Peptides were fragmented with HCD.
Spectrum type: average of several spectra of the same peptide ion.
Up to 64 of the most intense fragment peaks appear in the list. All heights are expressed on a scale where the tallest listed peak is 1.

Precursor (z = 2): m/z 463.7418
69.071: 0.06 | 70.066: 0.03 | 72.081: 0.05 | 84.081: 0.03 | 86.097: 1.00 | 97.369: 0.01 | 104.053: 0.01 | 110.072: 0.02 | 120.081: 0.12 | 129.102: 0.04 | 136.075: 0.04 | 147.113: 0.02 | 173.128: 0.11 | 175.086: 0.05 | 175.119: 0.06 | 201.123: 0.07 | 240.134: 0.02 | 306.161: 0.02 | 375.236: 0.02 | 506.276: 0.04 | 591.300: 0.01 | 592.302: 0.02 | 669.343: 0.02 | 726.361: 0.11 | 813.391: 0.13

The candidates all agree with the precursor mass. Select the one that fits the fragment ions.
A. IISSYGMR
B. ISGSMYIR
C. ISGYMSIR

The answer is C. Matched b and y ions per candidate: 3 for A, 5 for B and 7 for C.

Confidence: 0.99
Interpreted peaks:
| m/z | ion |
|---|---|
| 86.097 | imm. L/I |
| 104.053 | imm. M |
| 136.075 | imm. Y |
| 173.128 | a_2 |
| 175.119 | y_1 |
| 201.123 | b_2 |
| 240.134 | b_3-H2O |
| 375.236 | y_3 |
| 506.276 | y_4 |
| 669.343 | y_5 |
| 726.361 | y_6 |
| 813.391 | y_7 |